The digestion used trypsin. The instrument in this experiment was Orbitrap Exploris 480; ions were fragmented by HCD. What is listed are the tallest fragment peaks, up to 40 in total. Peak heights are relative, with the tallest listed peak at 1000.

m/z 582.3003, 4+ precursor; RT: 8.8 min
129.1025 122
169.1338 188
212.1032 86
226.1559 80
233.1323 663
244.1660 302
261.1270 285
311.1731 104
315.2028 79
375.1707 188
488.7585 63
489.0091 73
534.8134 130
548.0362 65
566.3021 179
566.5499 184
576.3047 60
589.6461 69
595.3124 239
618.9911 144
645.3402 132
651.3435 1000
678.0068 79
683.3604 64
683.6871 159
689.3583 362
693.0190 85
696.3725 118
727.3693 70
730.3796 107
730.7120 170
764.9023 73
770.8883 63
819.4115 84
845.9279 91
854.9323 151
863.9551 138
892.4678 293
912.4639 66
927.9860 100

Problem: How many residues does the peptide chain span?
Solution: 22 amino acid residues.

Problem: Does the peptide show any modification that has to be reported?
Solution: Yes. Modification list: oxidation on M1.

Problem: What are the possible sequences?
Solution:
- M(+15.99)INPAGPTHGHEIRPSDGKAPK (near certain)

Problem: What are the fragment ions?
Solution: 129.1025 = y1-H2O, 212.1032 = internal NP, 226.1559 = y2-H2O, 233.1323 = a2, 244.1660 = y2, 261.1270 = b2, 311.1731 = b3-CH4SO, 315.2028 = y3, 375.1707 = b3, 488.7585 = y19^4+, 489.0091 = y19^4+ isotope, 534.8134 = y10^2+, 566.3021 = precursor-CH4SO^4+, 566.5499 = precursor-CH4SO^4+ isotope, 576.3047 = y16^3+, 595.3124 = y17^3+, 618.9911 = y18^3+, 651.3435 = y19^3+, 689.3583 = y20^3+, 696.3725 = y13^2+, 727.3693 = b21^3+, 764.9023 = y14^2+, 863.9551 = y16^2+, 892.4678 = y17^2+, 927.9860 = y18^2+